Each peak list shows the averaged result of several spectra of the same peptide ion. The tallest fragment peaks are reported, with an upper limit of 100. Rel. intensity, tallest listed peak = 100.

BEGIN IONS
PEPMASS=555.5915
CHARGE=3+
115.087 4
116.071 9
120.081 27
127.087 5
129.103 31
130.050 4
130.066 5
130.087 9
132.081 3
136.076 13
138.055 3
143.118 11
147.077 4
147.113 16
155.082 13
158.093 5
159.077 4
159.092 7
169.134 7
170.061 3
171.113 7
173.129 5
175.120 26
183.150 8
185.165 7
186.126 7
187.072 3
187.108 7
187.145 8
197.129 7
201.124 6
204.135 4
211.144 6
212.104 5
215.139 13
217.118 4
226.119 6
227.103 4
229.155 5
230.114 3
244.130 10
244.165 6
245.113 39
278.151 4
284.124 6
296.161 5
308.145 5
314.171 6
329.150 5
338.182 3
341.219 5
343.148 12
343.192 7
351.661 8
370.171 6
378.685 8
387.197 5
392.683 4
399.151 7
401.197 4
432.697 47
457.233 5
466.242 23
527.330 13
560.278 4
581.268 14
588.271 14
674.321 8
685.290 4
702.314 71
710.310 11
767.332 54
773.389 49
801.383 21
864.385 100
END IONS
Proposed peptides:
1. WRNMNVPGEDQYR | secure
Monoisotopic mass: 1663.7525 Da | Intensity explained: 61% | Backbone bonds with an ion: 10 of 12 | Source protein: Alkyl hydroperoxide reductase subunit F (ahpF, P35340) | Protein's organism: Escherichia coli
Fragment annotation: y1 at 175.120, y2 at 338.182, y3 at 466.242, y4 at 581.268, y5 at 710.310, y6 at 767.332, y7 at 864.385, y7²⁺ at 432.697, b3 at 457.233, b4 at 588.271, b5 at 702.314, b5²⁺ at 351.661, b6 at 801.383, b6²⁺ at 401.197, y1-NH3 at 158.093, b5-NH3 at 685.290, b5-NH3²⁺ at 343.148, b6-NH3²⁺ at 392.683, a4 at 560.278, a5 at 674.321, a6 at 773.389, internal PG-CO at 127.087, internal PG at 155.082, internal GE-CO at 159.077, internal VP-CO at 169.134, internal GE at 187.072, internal VP at 197.129, internal PGE at 284.124, internal PGED at 399.151, imm(Y) at 136.076, imm(W) at 159.092

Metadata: Biological source: Escherichia coli. How were the ions fragmented? By HCD.